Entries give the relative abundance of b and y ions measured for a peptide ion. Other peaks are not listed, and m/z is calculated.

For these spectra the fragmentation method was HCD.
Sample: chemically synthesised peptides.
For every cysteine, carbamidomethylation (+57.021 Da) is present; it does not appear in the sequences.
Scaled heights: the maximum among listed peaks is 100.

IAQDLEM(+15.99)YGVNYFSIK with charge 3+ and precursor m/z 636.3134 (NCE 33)
147.113=85 = y1
185.128=42 = b2
260.197=14 = y2
313.187=12 = b3
347.229=48 = y3
428.214=38 = b4
494.297=37 = y4
541.298=22 = b5
657.361=33 = y5
670.341=33 = b6
771.404=100 = y6
817.376=43 = b7
870.472=39 = y7
927.493=96 = y8
1090.557=56 = y9

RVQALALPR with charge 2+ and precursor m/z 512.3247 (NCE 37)
175.119=64 = y1
256.177=3 = b2
272.172=33 = y2
284.682=3 = b5²⁺
320.200=3 = b6²⁺
385.256=9 = y3
455.272=21 = b4
456.293=20 = y4
568.357=26 = b5
569.377=17 = y5
639.394=100 = b6
640.414=49 = y6
752.478=95 = b7
768.473=52 = y7
849.531=13 = b8
867.541=59 = y8

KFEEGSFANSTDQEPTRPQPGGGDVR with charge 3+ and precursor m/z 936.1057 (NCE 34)
175.119=27 = y1
195.111=2 = y3²⁺
274.187=100 = y2
276.171=5 = b2
405.213=5 = b3
534.256=3 = b4
560.279=2 = y6
618.826=12 = y12²⁺
657.331=5 = y7
678.309=2 = b6
683.347=3 = y13²⁺
747.376=27 = y14²⁺
825.378=2 = b7
855.414=4 = y16²⁺
882.443=11 = y9
896.415=3 = b8
898.930=8 = y17²⁺
955.951=10 = y18²⁺
991.470=13 = y19²⁺
1065.004=11 = y20²⁺
1075.493=3 = b19²⁺
1108.520=10 = y21²⁺
1137.031=23 = y22²⁺
1201.552=13 = y23²⁺
1266.073=26 = y24²⁺
1267.065=28 = b24²⁺
1313.564=4 = b12
1339.608=14 = y25²⁺

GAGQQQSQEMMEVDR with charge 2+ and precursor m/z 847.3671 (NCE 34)
129.066=18 = b2
175.119=70 = y1
186.087=39 = b3
290.146=23 = y2
314.146=23 = b4
389.214=25 = y3
442.204=13 = b5
455.194=6 = y7²⁺
518.257=26 = y4
570.263=8 = b6
649.297=27 = y5
780.338=35 = y6
909.380=41 = y7
1037.439=28 = y8
1124.471=100 = y9
1252.530=62 = y10
1380.588=27 = y11

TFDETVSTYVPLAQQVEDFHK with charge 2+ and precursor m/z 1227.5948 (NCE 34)
147.113=3 = y1
249.123=10 = b2
284.172=7 = y2
364.150=20 = b3
431.240=6 = y3
493.193=10 = b4
546.267=11 = y4
594.241=6 = b5
675.310=19 = y5
693.309=5 = b6
774.378=9 = y6
881.444=16 = y15²⁺
902.437=6 = y7
1030.495=6 = y8
1101.532=8 = y9
1311.669=100 = y11
1410.738=21 = y12
1573.801=10 = y13
1674.849=7 = y14
1761.881=13 = y15

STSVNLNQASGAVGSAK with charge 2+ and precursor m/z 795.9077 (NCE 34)
147.113=28 = y1
189.087=13 = b2
218.150=14 = y2
276.119=12 = b3
305.182=9 = y3
362.203=52 = y4
461.272=27 = y5
489.230=7 = b5
532.309=10 = y6
589.330=26 = y7
602.314=7 = b6
676.362=52 = y8
747.400=55 = y9
844.416=4 = b8
875.458=31 = y10
989.501=100 = y11
1102.585=29 = y12
1216.628=54 = y13
1402.729=4 = y15

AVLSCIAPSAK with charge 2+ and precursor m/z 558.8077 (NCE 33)
147.113=11 = y1
171.113=62 = b2
218.150=7 = y2
284.197=11 = b3
305.182=5 = y3
371.229=3 = b4
373.697=10 = y7²⁺
402.235=100 = y4
417.213=5 = y8²⁺
473.272=50 = y5
473.755=2 = y9²⁺
531.260=2 = b5
586.356=30 = y6
715.381=1 = b7
746.387=40 = y7
833.419=92 = y8
946.503=52 = y9